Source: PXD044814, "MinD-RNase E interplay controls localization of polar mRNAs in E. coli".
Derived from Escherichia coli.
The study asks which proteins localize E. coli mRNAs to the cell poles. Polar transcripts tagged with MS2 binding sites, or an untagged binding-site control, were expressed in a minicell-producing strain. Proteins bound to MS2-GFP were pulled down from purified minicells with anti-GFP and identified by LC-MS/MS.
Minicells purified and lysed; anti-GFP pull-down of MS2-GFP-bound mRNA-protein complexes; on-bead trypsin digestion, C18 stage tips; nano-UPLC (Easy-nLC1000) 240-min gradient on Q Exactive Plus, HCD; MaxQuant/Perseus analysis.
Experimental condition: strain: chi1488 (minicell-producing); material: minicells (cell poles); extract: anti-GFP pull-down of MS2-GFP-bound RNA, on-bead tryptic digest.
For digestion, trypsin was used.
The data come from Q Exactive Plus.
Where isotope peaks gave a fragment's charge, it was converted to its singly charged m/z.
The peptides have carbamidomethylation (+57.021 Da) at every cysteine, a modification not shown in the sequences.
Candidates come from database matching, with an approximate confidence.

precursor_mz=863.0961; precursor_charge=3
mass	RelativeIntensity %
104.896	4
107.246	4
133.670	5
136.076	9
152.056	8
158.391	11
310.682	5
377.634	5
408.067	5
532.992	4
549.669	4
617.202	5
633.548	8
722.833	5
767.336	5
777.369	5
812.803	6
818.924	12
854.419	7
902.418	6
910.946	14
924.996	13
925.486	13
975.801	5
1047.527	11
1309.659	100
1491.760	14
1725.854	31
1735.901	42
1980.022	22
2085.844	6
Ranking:
- AMYQNMLVVIDPNQDDQPALRR (fairly high)
Theoretical neutral mass: 2586.2683 Da
Error: -0.7 ppm
Share of listed intensity explained: 53%
Backbone bonds with an ion: 6 of 21
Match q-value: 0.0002
Protein match: Universal stress protein E (uspE, P0AAC2)
Location: 2-23
Protein's organism: Escherichia coli
Residues the ladder does not order: A1-Q4, V9-D11, P12-R22
Annotated peaks:
* 1309.66 = y11
* 1735.90 = y15
* 1980.02 = y17
* 925.00 = y16 2+
* 818.92 = y14 2+
* 1047.53 = y18 2+
* 136.08 = imm. Y